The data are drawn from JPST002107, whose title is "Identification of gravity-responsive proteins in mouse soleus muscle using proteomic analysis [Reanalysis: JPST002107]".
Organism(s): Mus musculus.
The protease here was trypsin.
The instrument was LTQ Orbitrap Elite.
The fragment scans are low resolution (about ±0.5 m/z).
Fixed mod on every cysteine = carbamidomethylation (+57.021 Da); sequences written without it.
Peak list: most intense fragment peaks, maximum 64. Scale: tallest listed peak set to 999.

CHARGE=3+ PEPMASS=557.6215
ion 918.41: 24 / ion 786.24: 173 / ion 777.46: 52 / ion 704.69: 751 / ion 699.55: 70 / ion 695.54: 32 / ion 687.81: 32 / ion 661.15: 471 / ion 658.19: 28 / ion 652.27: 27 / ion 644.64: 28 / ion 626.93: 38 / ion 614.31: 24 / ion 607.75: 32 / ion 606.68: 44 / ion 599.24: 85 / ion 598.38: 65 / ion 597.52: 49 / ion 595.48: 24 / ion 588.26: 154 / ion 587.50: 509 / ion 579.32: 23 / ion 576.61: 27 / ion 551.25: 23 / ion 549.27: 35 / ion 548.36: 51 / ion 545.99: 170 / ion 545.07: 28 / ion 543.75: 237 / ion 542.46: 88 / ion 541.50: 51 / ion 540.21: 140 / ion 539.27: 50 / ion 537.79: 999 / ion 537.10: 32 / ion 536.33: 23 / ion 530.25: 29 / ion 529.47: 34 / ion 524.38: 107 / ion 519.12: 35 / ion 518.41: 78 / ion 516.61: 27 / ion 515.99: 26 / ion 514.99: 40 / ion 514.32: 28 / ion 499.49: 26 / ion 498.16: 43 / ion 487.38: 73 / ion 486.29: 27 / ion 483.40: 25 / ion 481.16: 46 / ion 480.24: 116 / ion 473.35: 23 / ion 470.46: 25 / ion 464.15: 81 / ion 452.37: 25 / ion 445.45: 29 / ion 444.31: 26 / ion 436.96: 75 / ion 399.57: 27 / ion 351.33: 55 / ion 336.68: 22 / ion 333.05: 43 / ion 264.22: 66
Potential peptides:
- [+43.0058]-GYSFVTTAEREIVR - 85%
- something unlisted - 15%
Modified residues: carbamylation on the N-terminus
Formula: C73H115N21O24
Theoretical neutral mass: 1669.8424 Da
Intensity explained: 57%
Backbone bonds with an ion: 5 of 13
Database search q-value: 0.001
Measured neutral mass: 1669.843 Da
Peak identities: 537.79: y9 2+; 587.50: y10 2+; 661.15: y11 2+; 704.69: y12 2+; 786.24: y13 2+; 524.38: y13 3+; 264.22: b2; 498.16: b4; 464.15: y12-H2O 3+; 480.24: b4-H2O; 481.16: b4-H2O isotope